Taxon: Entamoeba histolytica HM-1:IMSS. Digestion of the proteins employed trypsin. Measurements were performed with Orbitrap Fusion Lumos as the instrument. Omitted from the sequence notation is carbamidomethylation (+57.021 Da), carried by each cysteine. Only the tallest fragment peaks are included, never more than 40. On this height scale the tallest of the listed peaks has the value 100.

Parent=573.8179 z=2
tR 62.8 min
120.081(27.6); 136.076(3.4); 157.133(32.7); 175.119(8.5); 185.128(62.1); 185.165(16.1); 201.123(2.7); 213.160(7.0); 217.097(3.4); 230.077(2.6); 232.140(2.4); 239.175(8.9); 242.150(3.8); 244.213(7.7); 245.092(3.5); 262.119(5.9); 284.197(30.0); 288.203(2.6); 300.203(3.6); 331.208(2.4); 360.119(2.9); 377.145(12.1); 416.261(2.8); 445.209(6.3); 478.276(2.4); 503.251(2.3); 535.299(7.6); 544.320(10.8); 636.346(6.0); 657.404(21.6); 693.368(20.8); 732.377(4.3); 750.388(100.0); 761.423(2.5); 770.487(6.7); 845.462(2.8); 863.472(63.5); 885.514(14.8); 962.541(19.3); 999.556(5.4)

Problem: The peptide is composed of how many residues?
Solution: 9 residues.

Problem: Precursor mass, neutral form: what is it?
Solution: M = (m/z − 1.00728) × 2 = 1145.621 Da.

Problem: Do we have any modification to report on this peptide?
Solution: Modifications to report: none.

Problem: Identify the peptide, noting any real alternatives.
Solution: FNDIIQQLR
Confidence: almost certain

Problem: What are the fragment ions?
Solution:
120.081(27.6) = immonium F; 136.076(3.4) = none; 157.133(32.7) = none; 175.119(8.5) = y1; 185.128(62.1) = none; 185.165(16.1) = none; 201.123(2.7) = none; 213.160(7.0) = none; 217.097(3.4) = none; 230.077(2.6) = none; 232.140(2.4) = none; 239.175(8.9) = none; 242.150(3.8) = none; 244.213(7.7) = none; 245.092(3.5) = b2-NH3; 262.119(5.9) = b2; 284.197(30.0) = none; 288.203(2.6) = y2; 300.203(3.6) = none; 331.208(2.4) = none; 360.119(2.9) = b3-NH3; 377.145(12.1) = b3; 416.261(2.8) = y3; 445.209(6.3) = none; 478.276(2.4) = none; 503.251(2.3) = none; 535.299(7.6) = none; 544.320(10.8) = y4; 636.346(6.0) = none; 657.404(21.6) = y5; 693.368(20.8) = none; 732.377(4.3) = none; 750.388(100.0) = none; 761.423(2.5) = none; 770.487(6.7) = y6; 845.462(2.8) = none; 863.472(63.5) = none; 885.514(14.8) = y7; 962.541(19.3) = none; 999.556(5.4) = y8
Likely co-fragmented peptide: ALVLGGTGFVGR, charge 2, m/z 573.84; its peaks: b2 185.128, y2 232.140, b3 284.197, y3 331.208, y4 478.276, y5 535.299, y6 636.346, y7 693.368, y8 750.388, y9 863.472, y10 962.541